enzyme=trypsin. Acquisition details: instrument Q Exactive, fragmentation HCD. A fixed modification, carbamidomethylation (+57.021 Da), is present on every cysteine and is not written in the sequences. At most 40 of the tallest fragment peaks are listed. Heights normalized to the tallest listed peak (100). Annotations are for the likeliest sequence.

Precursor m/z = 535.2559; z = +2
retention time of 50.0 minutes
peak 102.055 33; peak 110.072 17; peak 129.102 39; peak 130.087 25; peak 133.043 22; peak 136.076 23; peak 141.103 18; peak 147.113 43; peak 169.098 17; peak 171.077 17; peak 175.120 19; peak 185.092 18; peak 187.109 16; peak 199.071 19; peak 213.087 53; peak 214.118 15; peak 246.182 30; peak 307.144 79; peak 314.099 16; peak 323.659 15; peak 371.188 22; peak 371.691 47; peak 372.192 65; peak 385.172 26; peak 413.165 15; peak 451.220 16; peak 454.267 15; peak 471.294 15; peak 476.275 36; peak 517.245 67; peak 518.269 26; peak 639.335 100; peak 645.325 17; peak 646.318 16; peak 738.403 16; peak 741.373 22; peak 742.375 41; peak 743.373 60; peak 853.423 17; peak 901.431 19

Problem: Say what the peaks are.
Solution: 147.113 (y1+ +K), 246.182 (y2+ +V), 476.275 (y4+ +TE), 639.335 (y5+ +Y), 738.403 (y6+ +V), 853.423 (y7+ +D), 129.102 (y1-H2O+), 130.087 (y1-NH3+), 199.071 (b2-H2O+), 314.099 (b3-H2O+), 413.165 (b4-H2O+), 102.055 (a1+), 136.076 (Y immonium)

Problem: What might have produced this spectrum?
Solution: ESDVYTEVK
Posterior probability: 99%
Other possibilities: none